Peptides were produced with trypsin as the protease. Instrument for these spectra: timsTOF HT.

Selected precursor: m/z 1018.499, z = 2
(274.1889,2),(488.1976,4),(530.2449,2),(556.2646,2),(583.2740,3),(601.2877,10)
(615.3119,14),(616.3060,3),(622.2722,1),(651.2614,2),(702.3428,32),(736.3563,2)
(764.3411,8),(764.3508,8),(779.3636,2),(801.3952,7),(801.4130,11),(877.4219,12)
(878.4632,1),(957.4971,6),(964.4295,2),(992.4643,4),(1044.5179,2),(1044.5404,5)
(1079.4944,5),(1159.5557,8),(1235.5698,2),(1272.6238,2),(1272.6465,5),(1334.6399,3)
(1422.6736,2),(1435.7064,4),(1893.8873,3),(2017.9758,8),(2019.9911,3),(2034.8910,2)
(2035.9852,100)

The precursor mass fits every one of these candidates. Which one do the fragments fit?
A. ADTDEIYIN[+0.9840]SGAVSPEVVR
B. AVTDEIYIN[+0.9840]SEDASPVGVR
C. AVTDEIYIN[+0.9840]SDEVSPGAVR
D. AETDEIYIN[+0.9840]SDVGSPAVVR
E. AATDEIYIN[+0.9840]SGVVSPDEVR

E, namely AATDEIYIN[+0.9840]SGVVSPDEVR.

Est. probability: 99%
Labelled peaks:
m/z 274.1889: y2
m/z 488.1976: b5
m/z 583.2740: b6-H2O
m/z 601.2877: b6
m/z 615.3119: y5
m/z 702.3428: y6
m/z 736.3563: a7
m/z 764.3508: b7
m/z 801.4130: y7
m/z 877.4219: b8
m/z 957.4971: y9
m/z 992.4643: b9
m/z 1044.5404: y10
m/z 1079.4944: b10
m/z 1159.5557: y11
m/z 1235.5698: b12
m/z 1272.6465: y12
m/z 1334.6399: b13
m/z 1435.7064: y13
m/z 1893.8873: y17
m/z 2035.9852: prec